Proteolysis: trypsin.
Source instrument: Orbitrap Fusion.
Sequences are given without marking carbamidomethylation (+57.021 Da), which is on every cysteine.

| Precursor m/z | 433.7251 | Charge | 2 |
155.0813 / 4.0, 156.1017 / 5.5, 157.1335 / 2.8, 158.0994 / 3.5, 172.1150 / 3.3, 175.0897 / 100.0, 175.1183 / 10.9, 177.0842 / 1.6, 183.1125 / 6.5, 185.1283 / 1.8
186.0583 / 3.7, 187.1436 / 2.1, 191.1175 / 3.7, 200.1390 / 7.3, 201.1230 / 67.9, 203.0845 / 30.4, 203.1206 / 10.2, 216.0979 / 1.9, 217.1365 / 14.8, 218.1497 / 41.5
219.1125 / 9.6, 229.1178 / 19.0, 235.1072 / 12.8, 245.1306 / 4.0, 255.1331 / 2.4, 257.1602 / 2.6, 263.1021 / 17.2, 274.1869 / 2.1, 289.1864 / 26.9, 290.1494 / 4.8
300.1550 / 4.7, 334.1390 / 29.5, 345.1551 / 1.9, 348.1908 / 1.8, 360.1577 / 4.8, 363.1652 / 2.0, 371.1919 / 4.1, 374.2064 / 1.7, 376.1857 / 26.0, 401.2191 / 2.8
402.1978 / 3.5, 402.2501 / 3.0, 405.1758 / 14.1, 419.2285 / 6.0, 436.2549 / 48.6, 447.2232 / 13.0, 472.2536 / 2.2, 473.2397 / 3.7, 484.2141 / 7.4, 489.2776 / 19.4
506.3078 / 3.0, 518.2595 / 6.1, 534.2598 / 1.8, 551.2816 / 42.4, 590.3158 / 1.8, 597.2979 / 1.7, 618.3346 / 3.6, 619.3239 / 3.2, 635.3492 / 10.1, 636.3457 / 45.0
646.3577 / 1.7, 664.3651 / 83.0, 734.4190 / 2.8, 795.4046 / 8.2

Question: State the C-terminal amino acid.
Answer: The residue is lysine (K).

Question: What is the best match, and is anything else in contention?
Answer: AMLDFAAK
Confidence in the match: confident
Lower-ranked matches: -

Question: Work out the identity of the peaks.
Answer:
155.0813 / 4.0 ?, 156.1017 / 5.5 ?, 157.1335 / 2.8 ?, 158.0994 / 3.5 ?, 172.1150 / 3.3 ?, 175.0897 / 100.0 a2, 175.1183 / 10.9 ?, 177.0842 / 1.6 ?, 183.1125 / 6.5 ?, 185.1283 / 1.8 ?
186.0583 / 3.7 ?, 187.1436 / 2.1 ?, 191.1175 / 3.7 int(FA-CO), 200.1390 / 7.3 y2-H2O, 201.1230 / 67.9 y2-NH3, 203.0845 / 30.4 b2, 203.1206 / 10.2 ?, 216.0979 / 1.9 ?, 217.1365 / 14.8 int(ML-CO), 218.1497 / 41.5 y2
219.1125 / 9.6 int(FA), 229.1178 / 19.0 int(LD), 235.1072 / 12.8 int(DF-CO), 245.1306 / 4.0 int(ML), 255.1331 / 2.4 ?, 257.1602 / 2.6 ?, 263.1021 / 17.2 int(DF), 274.1869 / 2.1 ?, 289.1864 / 26.9 y3, 290.1494 / 4.8 int(FAA)
300.1550 / 4.7 ?, 334.1390 / 29.5 int(DFA), 345.1551 / 1.9 ?, 348.1908 / 1.8 ?, 360.1577 / 4.8 int(MLD), 363.1652 / 2.0 ?, 371.1919 / 4.1 ?, 374.2064 / 1.7 ?, 376.1857 / 26.0 int(LDF), 401.2191 / 2.8 ?
402.1978 / 3.5 ?, 402.2501 / 3.0 ?, 405.1758 / 14.1 int(DFAA), 419.2285 / 6.0 y4-NH3, 436.2549 / 48.6 y4, 447.2232 / 13.0 int(LDFA), 472.2536 / 2.2 ?, 473.2397 / 3.7 ?, 484.2141 / 7.4 ?, 489.2776 / 19.4 ?
506.3078 / 3.0 ?, 518.2595 / 6.1 ?, 534.2598 / 1.8 y5-NH3, 551.2816 / 42.4 y5, 590.3158 / 1.8 ?, 597.2979 / 1.7 ?, 618.3346 / 3.6 ?, 619.3239 / 3.2 ?, 635.3492 / 10.1 ?, 636.3457 / 45.0 ?
646.3577 / 1.7 y6-H2O, 664.3651 / 83.0 y6, 734.4190 / 2.8 ?, 795.4046 / 8.2 y7

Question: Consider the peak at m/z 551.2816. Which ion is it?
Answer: m/z 551.2816 is y5: the last 5 residues (DFAAK), charge 1+.

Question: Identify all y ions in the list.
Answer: y2, y3, y4, y5, y6 and y7.

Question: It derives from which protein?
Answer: Alkylhydroperoxidase AhpD family core domain protein (SPO3757, Q5LM06, Ruegeria pomeroyi), residues 124 to 131.